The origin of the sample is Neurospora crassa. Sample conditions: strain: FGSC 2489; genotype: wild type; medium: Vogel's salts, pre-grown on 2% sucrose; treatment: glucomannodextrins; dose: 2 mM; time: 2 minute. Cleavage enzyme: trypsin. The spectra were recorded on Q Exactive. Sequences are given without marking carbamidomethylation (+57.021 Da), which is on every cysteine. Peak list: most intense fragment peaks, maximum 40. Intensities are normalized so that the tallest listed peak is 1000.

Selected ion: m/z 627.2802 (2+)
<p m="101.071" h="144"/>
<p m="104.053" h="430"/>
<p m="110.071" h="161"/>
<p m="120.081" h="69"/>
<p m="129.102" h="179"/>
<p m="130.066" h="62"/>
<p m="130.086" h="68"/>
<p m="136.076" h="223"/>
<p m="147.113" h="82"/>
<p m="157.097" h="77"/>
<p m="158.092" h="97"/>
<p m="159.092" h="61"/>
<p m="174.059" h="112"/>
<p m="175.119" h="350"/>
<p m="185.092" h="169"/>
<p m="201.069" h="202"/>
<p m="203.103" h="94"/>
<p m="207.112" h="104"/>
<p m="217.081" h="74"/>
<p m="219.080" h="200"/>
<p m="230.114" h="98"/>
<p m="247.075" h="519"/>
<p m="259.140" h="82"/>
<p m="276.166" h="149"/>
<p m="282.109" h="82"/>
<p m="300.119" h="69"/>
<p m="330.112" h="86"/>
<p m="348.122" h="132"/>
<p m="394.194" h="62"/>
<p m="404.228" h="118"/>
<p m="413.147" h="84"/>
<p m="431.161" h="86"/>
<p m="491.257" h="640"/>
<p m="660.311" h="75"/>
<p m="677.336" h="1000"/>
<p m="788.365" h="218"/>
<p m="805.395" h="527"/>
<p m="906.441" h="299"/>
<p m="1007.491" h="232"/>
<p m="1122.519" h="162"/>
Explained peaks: 101.071: imm. Q, 104.053: imm. M, 158.092: y1-NH3, 159.092: imm. W, 175.119: y1, 185.092: int(TT-H2O), 203.103: int(TT), 217.081: int(DT), 219.080: a2, 230.114: int(TQ), 247.075: b2, 259.140: y2-NH3, 276.166: y2, 330.112: b3-H2O, 348.122: b3, 394.194: y6-H2O++, 404.228: y3, 431.161: b4-H2O, 491.257: y4, 660.311: y5-NH3, 677.336: y5, 788.365: y6-NH3, 805.395: y6, 906.441: y7, 1007.491: y8, 1122.519: y9
Peptide candidates:
- MDTTQWSQTR (99%)
Mods: none; Molecular formula: C51H80N16O19S; Monoisotopic mass: 1252.5506 Da; Explained intensity: 80%; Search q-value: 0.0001; Protein's organism: Neurospora crassa; Precursor neutral mass: 1252.546 Da; Order not shown by the fragments: none